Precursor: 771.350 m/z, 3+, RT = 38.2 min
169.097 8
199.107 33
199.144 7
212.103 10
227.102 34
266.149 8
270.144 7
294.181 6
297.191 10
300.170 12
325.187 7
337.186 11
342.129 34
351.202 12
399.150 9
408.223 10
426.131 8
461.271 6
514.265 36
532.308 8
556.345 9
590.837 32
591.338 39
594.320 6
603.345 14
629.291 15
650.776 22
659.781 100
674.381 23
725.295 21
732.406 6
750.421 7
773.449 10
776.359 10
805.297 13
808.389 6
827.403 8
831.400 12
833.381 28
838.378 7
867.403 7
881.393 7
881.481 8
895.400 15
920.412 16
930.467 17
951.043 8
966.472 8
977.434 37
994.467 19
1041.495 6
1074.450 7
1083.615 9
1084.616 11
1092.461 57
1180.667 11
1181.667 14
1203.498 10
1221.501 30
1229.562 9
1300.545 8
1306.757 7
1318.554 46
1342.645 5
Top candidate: LWYDM(ox)LGVPEDGSGFDYGFK (0.99)
Mods: oxidation on M5; Chemical formula: C108H146N22O33S; Monoisotopic mass: 2311.0143 Da; Explained intensity: 65%; Protein match: Transcription initiation factor TFIID subunit 1 (TAF1, P21675); Position in protein: 369-388; Species: Homo sapiens; Stretches of unproven order: L1-W2, Y3-M5, F19-K20
Peak assignments:
169.097 8 n/a
199.107 33 internal PE-CO
199.144 7 n/a
212.103 10 n/a
227.102 34 internal PE
266.149 8 n/a
270.144 7 n/a
294.181 6 y_2
297.191 10 n/a
300.170 12 b_2
325.187 7 n/a
337.186 11 n/a
342.129 34 internal PED
351.202 12 y_3
399.150 9 internal PEDG
408.223 10 n/a
426.131 8 internal YDM(ox)
461.271 6 n/a
514.265 36 y_4
532.308 8 n/a
556.345 9 n/a
590.837 32 n/a
591.338 39 n/a
594.320 6 n/a
603.345 14 n/a
629.291 15 y_5
650.776 22 y_12-H2O++
659.781 100 y_12++
674.381 23 n/a
725.295 21 b_5
732.406 6 n/a
750.421 7 n/a
773.449 10 n/a
776.359 10 y_6
805.297 13 n/a
808.389 6 n/a
827.403 8 n/a
831.400 12 b_7-CH4SO
833.381 28 y_7
838.378 7 b_6
867.403 7 a_7
881.393 7 n/a
881.481 8 n/a
895.400 15 b_7
920.412 16 y_8
930.467 17 b_8-CH4SO
951.043 8 n/a
966.472 8 a_8
977.434 37 y_9
994.467 19 b_8
1041.495 6 n/a
1074.450 7 y_10-H2O
1083.615 9 n/a
1084.616 11 n/a
1092.461 57 y_10
1180.667 11 n/a
1181.667 14 n/a
1203.498 10 y_11-H2O
1221.501 30 y_11
1229.562 9 n/a
1300.545 8 y_12-H2O
1306.757 7 n/a
1318.554 46 y_12
1342.645 5 n/a
Another precursor seems to contribute: VGKAVTPPMPLLTPATPGGLPPAAAVAAAAATAK, 4+, precursor 770.44. Ions: y_5 461.271, y_6 532.308, b_6 556.345, y_7 603.345, y_8 674.381, y_9 773.449, y_13 1083.615, y_14 1180.667

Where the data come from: Source organism: Homo sapiens. Sample conditions: strain: HEK293T; material: cells. Digestion enzyme: trypsin. The spectra were recorded with HCD fragmentation.